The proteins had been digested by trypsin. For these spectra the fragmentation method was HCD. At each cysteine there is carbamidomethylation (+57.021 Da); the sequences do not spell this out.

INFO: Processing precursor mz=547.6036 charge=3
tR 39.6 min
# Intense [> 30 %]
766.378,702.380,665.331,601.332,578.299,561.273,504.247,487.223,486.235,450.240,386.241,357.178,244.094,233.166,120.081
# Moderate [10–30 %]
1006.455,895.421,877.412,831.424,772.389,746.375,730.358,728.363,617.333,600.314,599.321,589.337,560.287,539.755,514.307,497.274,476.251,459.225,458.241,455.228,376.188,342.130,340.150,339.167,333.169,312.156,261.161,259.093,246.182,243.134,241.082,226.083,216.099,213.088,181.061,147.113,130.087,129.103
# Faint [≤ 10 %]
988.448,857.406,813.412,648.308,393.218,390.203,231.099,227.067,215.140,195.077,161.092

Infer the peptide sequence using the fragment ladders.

The precursor has m/z 547.6036 and charge 3+, which gives a neutral mass of 1639.789 Da.

Take water plus a proton (19.018) as the start and read the y series from the C-terminus:
y1 147.113: +128.095 = K
y2 246.182: +99.069 = V
y3 393.218: +147.036 = M(+15.99)
y4 450.240: +57.022 = G
y5 578.299: +128.059 = Q
y6 665.331: +87.032 = S
y7 766.378: +101.047 = T
y8 895.421: +129.043 = E
The whole peptide (MH+) lies 745.38 above the last y ion, matching a gap of unknown composition

b ladder (N-terminus first), start = proton (1.007):
b2 244.094: +243.087 = maybe D + Q, or E + N, or G + W; order not shown
b3 357.178: +113.084 = L/I
b4 504.247: +147.069 = F
b5 617.333: +113.086 = L/I
b6 746.375: +129.042 = E

These singly charged ions give only part of the sequence: [243.087 Da]LFLEETSQGM[Oxidation]VK. Leu and Ile weigh the same, so both are written L.

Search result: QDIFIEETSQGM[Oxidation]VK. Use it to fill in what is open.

Gap 243.087 -> QD (243.086)
Whole peptide: calculated 1639.776 Da, measured 1639.789.

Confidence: 99%
What each peak is: 147.113 is y1+ | 246.182 is y2+ | 393.218 is y3+ | 450.240 is y4+ | 578.299 is y5+ | 665.331 is y6+ | 333.169 is y6++ | 766.378 is y7+ | 895.421 is y8+ | 244.094 is b2+ | 357.178 is b3+ | 504.247 is b4+ | 617.333 is b5+ | 746.375 is b6+ | 129.103 is y1-H2O+ | 130.087 is y1-NH3+ | 376.188 is y3-NH3+ | 386.241 is y4-CH4SO+ | 561.273 is y5-NH3+ | 601.332 is y6-CH4SO+ | 648.308 is y6-NH3+ | 702.380 is y7-CH4SO+ | 831.424 is y8-CH4SO+ | 877.412 is y8-H2O+ | 1006.455 is y9-H2O+ | 226.083 is b2-H2O+ | 227.067 is b2-NH3+ | 339.167 is b3-H2O+ | 340.150 is b3-NH3+ | 486.235 is b4-H2O+ | 487.223 is b4-NH3+ | 599.321 is b5-H2O+ | 728.363 is b6-H2O+ | 857.406 is b7-H2O+ | 216.099 is a2+ | 476.251 is a4+ | 589.337 is a5+ | 213.088 is internal-ET-H2O | 215.140 is internal-IE-CO | 231.099 is internal-ET | 233.166 is internal-IF-CO | 241.082 is internal-EE-H2O | 243.134 is internal-IE | 259.093 is internal-EE | 261.161 is internal-IF | 390.203 is internal-FIE | 120.081 is F immonium